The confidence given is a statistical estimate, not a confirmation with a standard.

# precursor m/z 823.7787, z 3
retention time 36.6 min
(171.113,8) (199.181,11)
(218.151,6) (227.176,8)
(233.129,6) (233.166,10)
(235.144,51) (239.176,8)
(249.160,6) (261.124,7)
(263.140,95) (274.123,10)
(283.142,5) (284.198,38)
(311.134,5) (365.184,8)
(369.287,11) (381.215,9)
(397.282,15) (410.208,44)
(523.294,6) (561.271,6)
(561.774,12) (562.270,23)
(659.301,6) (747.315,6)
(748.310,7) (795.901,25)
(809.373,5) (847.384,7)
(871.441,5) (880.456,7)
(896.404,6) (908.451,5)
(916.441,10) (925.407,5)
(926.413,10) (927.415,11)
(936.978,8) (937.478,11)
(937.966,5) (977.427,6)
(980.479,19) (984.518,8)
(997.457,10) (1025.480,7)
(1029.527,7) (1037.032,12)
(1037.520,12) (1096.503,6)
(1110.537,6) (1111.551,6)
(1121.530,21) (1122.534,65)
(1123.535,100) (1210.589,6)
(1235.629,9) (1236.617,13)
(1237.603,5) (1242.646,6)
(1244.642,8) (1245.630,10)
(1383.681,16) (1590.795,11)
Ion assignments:
171.113	b2
218.151	y2
283.142	internal GGPA
284.198	b3
369.287	a4
381.215	y3
397.282	b4
562.270	internal PGGHNV
659.301	y5
795.901	y15++
871.441	y17-NH3++
908.451	y18++
916.441	y8
980.479	y20++
1029.527	y9
1037.032	y21++
1242.646	y11
1590.795	y15
Likeliest peptide: IGIILSGGPAPGGHNVISGIYDYAK (confidence 99%)
Molecular formula: C113H177N29O33
Theoretical neutral mass: 2468.3064 Da
Intensity explained: 24%
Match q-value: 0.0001
Further peaks fit a co-eluting peptide: VYFLPVNC[+57.0215]EFVEK (2+, m/z 822.41): b2 263.140, b3 410.208, b4 523.294, y7 925.407, y9 1121.530, b9 1122.534

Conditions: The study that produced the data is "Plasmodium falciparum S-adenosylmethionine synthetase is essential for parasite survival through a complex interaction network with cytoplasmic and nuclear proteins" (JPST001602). Sample conditions: organism: Plasmodium falciparum; strain: NF54; extract: streptavidin pull-down of biotinylated proteins; method: nanoLC-MS/MS Orbitrap Exploris 480 DDA positive mode. enzyme=trypsin. The fragmentation method was HCD.